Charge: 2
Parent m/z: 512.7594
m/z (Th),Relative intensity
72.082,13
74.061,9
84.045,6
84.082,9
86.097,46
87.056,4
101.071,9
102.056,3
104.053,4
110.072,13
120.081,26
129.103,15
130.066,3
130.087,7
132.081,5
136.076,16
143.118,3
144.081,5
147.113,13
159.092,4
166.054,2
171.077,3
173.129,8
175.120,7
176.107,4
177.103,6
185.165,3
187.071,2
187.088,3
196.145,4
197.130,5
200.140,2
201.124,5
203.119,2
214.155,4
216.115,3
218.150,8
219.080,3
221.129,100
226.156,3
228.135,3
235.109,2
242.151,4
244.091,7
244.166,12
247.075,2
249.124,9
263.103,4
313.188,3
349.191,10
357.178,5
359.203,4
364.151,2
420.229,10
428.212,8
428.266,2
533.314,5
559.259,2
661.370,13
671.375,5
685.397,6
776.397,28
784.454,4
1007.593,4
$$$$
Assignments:
147.113 → y1 +K
218.150 → y2 +A
349.191 → y3 +M
420.229 → y4 +A
533.314 → y5 +L
661.370 → y7 +GA
776.397 → y8 +D
249.124 → b2 +TF
364.151 → b3 +D
129.103 → y1-18
130.087 → y1-17
200.140 → y2-18
201.124 → y2-17
74.061 → a1
221.129 → a2
235.109 → int. FD-28
242.151 → int. GAL
244.091 → int. DGA
263.103 → int. FD
313.188 → int. GALA
357.178 → int. DGAL
84.082 → immonium K-17
86.097 → immonium L/I
104.053 → immonium M
120.081 → immonium F
Shortlist:
1. TFDGALAMAK (99%)
Modified residues: none | Chemical formula: C45H73N11O14S | Intensity explained: 64% | Bond coverage: 7 of 9 | Protein match: MYG1 protein (SMACR_06284, A0A8S9A3L3) | Protein positions: 342-351

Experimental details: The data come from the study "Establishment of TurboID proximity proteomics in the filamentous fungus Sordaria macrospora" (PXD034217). This sample is of Sordaria macrospora origin. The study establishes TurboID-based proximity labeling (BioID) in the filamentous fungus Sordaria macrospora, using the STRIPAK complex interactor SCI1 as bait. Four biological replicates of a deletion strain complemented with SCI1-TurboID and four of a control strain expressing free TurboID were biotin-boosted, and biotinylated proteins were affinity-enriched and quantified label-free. Sample conditions: material: mycelium; medium: Sordaria Westergaard's medium with 50 nM biotin and 40 mg/L arginine; time: 4 days growth; treatment: biotin boost 10 µM, 30 min; extract: biotin affinity purification (Strep-Tactin). The protease here was trypsin. The instrument in this experiment was Q Exactive HF. The peak lists were processed by MaxQuant, which moves fragments of known charge to their 1+ m/z.